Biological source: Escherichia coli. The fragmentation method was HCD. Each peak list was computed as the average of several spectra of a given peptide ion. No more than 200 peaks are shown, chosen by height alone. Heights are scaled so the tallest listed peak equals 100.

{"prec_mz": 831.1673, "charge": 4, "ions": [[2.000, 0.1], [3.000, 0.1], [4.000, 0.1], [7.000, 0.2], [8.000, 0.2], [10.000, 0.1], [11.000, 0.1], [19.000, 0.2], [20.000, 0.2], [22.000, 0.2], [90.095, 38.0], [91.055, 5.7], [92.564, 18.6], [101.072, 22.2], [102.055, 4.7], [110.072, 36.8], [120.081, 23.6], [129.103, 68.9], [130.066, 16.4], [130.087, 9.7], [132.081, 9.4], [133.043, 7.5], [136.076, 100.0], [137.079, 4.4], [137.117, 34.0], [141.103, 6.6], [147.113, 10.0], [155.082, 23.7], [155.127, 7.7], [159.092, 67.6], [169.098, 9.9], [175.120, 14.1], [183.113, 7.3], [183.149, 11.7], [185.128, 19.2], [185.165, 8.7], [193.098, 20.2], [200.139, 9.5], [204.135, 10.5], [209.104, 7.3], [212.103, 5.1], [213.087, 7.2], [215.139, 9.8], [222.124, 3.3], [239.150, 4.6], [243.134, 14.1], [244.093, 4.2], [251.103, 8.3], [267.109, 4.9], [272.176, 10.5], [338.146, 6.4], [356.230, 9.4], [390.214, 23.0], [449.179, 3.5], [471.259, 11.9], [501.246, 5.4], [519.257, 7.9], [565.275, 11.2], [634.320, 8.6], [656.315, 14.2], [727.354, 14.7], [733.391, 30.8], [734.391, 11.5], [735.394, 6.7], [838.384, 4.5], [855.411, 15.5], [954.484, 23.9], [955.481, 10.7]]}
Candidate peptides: {"KQVDYVPGTPCKPDQQNGIWIVQAHEWGK": "strong, 90%"}
Organism: Escherichia coli
Marked peaks: 101.072 Imm-Q, 102.055 Imm-E, 110.072 Imm-H, 120.081 b2-H2O^2, 129.103 y1-H2O, 130.087 y1-NH3, 136.076 Imm-Y, 137.079 Imm-Y 13C, 147.113 y1, 155.082 internal-PG, 159.092 Imm-W, 204.135 y2, 209.104 internal-AH, 213.087 internal-PD, 239.150 b2-H2O, 244.093 internal-DQ, 267.109 internal-HE, 338.146 internal-AHE, 356.230 b3, 390.214 y3, 471.259 b4, 501.246 y4-H2O, 519.257 y4, 634.320 b5, 656.315 y5, 727.354 y6, 733.391 b6, 734.391 b6 13C, 735.394 b6 13C2, 838.384 y7-NH3, 855.411 y7, 954.484 y8, 955.481 y8 13C